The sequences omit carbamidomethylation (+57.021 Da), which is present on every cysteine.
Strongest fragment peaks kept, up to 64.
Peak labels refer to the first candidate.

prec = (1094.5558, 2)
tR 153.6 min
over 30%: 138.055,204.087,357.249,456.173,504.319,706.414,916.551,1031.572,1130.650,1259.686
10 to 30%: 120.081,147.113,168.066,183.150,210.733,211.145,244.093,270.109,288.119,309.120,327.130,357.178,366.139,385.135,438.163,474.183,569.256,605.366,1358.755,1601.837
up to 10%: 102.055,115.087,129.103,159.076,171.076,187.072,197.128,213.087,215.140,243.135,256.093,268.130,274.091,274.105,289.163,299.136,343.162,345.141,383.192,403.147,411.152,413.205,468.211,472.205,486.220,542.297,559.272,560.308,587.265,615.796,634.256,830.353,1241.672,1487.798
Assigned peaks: 102.055 imm(E) | 120.081 imm(F) | 129.103 y1-H2O | 147.113 y1 | 159.076 a2 | 183.150 PI-CO internal | 187.072 b2 | 197.128 IT-H2O internal | 211.145 PI internal | 213.087 DP internal | 215.140 IT internal | 243.135 EI internal | 244.093 b3 | 256.093 DGT-H2O internal | 270.109 GTE-H2O internal | 274.105 DGT internal | 288.119 GTE internal | 327.130 b4-H2O | 343.162 NEV internal | 345.141 b4 | 357.178 EIN internal | 357.249 y3 | 403.147 DGTE internal | 456.173 b5-H2O | 472.205 NEVE internal | 474.183 b5 | 486.220 EINE internal | 504.319 y4 | 559.272 a6 | 560.308 PITTF internal | 569.256 b6-H2O | 587.265 b6 | 605.366 y5 | 706.414 y6 | 830.353 b8 | 916.551 y8 | 1031.572 y9 | 1130.650 y10 | 1241.672 y11-H2O | 1259.686 y11 | 1358.755 y12 | 1487.798 y13 | 1601.837 y14
Rank 1: ADGTEINEVEVDPITTFPLK
Confidence: 0.99
Mods: none | Monoisotopic mass: 2187.0947 Da | Error: +1.1 ppm | Explained intensity: 73% | Cleavages seen: 16 of 19 | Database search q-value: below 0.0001 | Protein match: Collagen alpha-1(XIV) chain (COL14A1, Q05707) | Taxon: Homo sapiens

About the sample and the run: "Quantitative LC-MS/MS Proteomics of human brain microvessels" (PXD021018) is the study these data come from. Derived from Homo sapiens. Label-free quantitative proteomics of microvessels isolated from human brain samples to measure drug-metabolizing enzymes, transporters and other proteins for use in physiologically based pharmacokinetic models. The samples are individual donor brains. Sample conditions: material: brain microvessels; extract: tryptic peptides (FASP). Enzymatic digestion was performed using trypsin. Recorded with HCD fragmentation (instrument: Q Exactive HF).